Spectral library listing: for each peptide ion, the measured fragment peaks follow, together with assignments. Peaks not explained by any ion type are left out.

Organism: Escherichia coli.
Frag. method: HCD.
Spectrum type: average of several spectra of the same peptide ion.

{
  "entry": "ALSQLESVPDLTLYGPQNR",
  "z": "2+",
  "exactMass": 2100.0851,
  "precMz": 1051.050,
  "mz_array": [157.134, 175.119, 185.128, 201.124, 216.098, 243.134, 312.156, 371.190, 382.209, 400.221, 485.309, 496.277, 513.307, 514.274, 554.268, 571.296, 624.335, 642.344, 711.366, 734.359, 810.439, 847.442, 948.486, 1061.574, 1256.635, 1273.655, 1372.725, 1459.753, 1588.804, 1701.887],
  "intensity_array": [6, 4, 9, 3, 12, 3, 3, 4, 6, 6, 3, 3, 5, 6, 3, 20, 3, 3, 4, 11, 4, 7, 7, 16, 4, 100, 7, 13, 9, 3],
  "label": ["a2", "y1", "b2", "int(LS)", "int(SQ)", "int(LE)", "int(VPD)", "int(QLE)", "b4-H2O", "b4", "a5", "b5-NH3", "b5", "y4", "y5-NH3", "y5", "b6-H2O", "b6", "b7-H2O", "y6", "b8-H2O", "y7", "y8", "y9", "y11-NH3", "y11", "y12", "y13", "y14", "y15"]
}
Reliability: 99%